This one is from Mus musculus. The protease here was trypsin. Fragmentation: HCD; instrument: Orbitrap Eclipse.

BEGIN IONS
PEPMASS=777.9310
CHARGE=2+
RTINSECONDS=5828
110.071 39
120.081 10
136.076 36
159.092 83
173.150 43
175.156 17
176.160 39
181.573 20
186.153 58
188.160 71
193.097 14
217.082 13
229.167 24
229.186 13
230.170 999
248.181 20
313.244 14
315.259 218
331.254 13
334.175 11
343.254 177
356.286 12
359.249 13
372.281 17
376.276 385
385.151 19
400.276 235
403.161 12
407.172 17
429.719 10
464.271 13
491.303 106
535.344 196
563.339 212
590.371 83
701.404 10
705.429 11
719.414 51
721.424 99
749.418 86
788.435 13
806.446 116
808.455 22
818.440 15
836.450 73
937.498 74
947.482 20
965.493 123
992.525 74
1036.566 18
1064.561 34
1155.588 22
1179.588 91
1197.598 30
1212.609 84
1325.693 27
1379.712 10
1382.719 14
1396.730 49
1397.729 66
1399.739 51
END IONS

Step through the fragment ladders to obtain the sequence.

Precursor record: m/z 777.9310 | charge 2+ | neutral mass 1553.847 Da.

y ions in order from the C-terminus, measured from water plus a proton (19.018):
y1 376.276: +357.258 = K(+229.16)
y2 491.303: +115.027 = D
y3 590.371: +99.068 = V
y4 719.414: +129.043 = E
y5 806.446: +87.032 = S
y6 992.525: +186.079 = W
y7 1155.588: +163.063 = Y
y8 1212.609: +57.021 = G
From the end of the y ladder to the whole peptide (MH+): 342.25 = L/I with the terminal +229.16

The b series is read from the N-terminus and starts from a proton (1.007):
b1 343.254: +342.247 = L/I with the terminal +229.16
b2 400.276: +57.022 = G
b3 563.339: +163.063 = Y
b4 749.418: +186.079 = W
b5 836.450: +87.032 = S
b6 965.493: +129.043 = E
b7 1064.561: +99.068 = V
b8 1179.588: +115.027 = D
Final b -> MH+ less water: 357.26 = K(+229.16)

The matched peptide reads [TMT6plex]-IGYWSEVDK[TMT6plex] and has a calculated mass of 1553.850 Da. The mass differences alone cannot distinguish L from I.

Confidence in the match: 99%
Peak identities:
mz,ion
136.076,imm. Y
159.092,imm. W
217.082,internal-SE
230.170,whole tag
315.259,a1
343.254,b1
359.249,y1-NH3
372.281,a2
376.276,y1
385.151,internal-WSE-H2O
400.276,b2
403.161,internal-WSE
407.172,internal-GYW
491.303,y2
535.344,a3
563.339,b3
590.371,y3
701.404,y4-H2O
719.414,y4
721.424,a4
749.418,b4
788.435,y5-H2O
806.446,y5
808.455,a5
818.440,b5-H2O
836.450,b5
937.498,a6
947.482,b6-H2O
965.493,b6
992.525,y6
1036.566,a7
1064.561,b7
1155.588,y7
1179.588,b8
1212.609,y8